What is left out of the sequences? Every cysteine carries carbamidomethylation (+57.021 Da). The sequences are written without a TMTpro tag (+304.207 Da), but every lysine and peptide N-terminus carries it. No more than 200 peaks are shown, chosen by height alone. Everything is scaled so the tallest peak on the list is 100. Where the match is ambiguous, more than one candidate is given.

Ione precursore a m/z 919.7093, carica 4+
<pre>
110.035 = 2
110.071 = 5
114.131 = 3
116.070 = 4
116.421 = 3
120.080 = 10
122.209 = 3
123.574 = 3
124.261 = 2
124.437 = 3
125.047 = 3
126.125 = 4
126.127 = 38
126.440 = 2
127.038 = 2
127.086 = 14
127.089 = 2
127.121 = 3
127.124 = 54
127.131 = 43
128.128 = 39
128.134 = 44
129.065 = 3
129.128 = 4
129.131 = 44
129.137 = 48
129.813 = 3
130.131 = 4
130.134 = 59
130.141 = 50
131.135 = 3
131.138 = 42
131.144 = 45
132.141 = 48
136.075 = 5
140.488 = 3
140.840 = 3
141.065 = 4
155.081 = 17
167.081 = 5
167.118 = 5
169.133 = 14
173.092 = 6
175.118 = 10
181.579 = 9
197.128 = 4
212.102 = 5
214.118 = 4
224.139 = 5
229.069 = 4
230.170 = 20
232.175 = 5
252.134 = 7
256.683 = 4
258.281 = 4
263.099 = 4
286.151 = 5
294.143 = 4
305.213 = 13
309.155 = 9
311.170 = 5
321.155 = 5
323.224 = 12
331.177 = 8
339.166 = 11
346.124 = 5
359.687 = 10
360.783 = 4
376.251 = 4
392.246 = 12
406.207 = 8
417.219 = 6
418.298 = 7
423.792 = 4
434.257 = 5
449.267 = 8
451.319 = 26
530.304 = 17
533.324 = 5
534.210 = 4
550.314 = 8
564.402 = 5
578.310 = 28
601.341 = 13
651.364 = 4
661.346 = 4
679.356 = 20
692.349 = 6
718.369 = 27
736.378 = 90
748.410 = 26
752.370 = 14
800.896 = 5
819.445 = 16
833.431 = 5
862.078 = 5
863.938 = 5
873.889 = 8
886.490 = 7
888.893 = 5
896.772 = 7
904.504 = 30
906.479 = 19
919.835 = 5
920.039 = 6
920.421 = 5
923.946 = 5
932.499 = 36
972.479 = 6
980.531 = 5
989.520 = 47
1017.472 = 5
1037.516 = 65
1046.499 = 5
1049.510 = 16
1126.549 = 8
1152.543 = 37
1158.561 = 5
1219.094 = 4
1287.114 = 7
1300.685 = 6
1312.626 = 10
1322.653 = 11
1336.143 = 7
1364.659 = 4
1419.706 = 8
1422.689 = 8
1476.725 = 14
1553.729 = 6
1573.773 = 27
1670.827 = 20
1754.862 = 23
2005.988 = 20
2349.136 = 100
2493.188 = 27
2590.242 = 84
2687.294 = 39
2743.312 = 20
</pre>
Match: no confident match

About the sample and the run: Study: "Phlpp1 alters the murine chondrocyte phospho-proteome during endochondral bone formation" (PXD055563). The biological source of the sample is Mus musculus. Conditions of this sample: material: chondrocytes; extract: total protein (unenriched); fraction: 03. The proteins were cleaved with trypsin. Instrument of acquisition: Orbitrap Fusion Lumos.